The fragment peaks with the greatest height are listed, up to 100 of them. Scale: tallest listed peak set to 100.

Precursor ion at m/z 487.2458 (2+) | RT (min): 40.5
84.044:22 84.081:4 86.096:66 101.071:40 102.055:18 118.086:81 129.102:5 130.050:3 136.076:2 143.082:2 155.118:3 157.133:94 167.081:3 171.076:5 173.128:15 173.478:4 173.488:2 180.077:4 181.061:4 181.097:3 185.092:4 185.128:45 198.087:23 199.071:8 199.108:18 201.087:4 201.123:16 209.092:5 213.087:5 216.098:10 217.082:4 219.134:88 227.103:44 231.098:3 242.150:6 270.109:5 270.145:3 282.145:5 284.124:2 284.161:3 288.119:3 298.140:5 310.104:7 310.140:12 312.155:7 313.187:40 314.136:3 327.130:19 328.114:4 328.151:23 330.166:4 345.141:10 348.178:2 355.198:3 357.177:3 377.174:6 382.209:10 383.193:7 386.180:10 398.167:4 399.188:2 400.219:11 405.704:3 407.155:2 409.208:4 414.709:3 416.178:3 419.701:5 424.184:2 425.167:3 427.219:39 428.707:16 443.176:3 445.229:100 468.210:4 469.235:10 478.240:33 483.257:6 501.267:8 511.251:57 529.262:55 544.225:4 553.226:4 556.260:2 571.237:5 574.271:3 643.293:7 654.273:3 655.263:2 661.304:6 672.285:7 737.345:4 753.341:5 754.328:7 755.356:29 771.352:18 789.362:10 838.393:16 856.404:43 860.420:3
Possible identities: {"AIQSEPETV": 0.99}
Formula: C41H68N10O17; Theoretical neutral mass: 972.4764 Da; Precursor error: +0.7 ppm; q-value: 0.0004; Protein match: Zinc finger SWIM domain-containing protein 6 (ZSWIM6, Q9HCJ5); Position in protein: 237-245
Matched peaks:
445.229	y4
157.133	a2
219.134	y2
118.086	y1
86.096	immonium L/I
511.251	b5-18
529.262	b5
185.128	b2
227.103	internal EP
856.404	b8
101.071	immonium Q
313.187	b3
427.219	y4-18
478.240	prec-18(2+)
755.356	b7
328.151	internal PET
198.087	internal QS-18
84.044	immonium E-18
327.130	internal QSE-18
102.055	immonium E
771.352	y7-18
199.108	internal EP-28
838.393	b8-18
201.123	y2-18
310.140	internal PET-18
400.219	b4
382.209	b4-18
789.362	y7
345.141	internal QSE
216.098	internal QS
199.071	internal SE-18
501.267	a5
383.193	b4-17
643.293	y6-18
661.304	y6
242.150	internal IQ
209.092	internal EP-18
213.087	internal ET-18
330.166	y3-18
217.082	internal SE
737.345	b7-18
231.098	internal ET
574.271	y5
443.176	internal SEPE
314.136	internal SEP
348.178	y3
556.260	y5-18

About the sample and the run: The biological source of the sample is Homo sapiens. Recorded for this sample: run type: fraction series; strain: SK-N-MC expressing HLA-A*02:01; material: cells; health: Ewing sarcoma; treatment: interferon gamma; dose: 100 IU/mL; time: 24 h; extract: HLA class I peptides (bb7.2 immunoprecipitation); fraction: 10. Was there a digestion step? No, the peptides were measured without protease treatment. MS instrument: Orbitrap Fusion | fragmentation: HCD.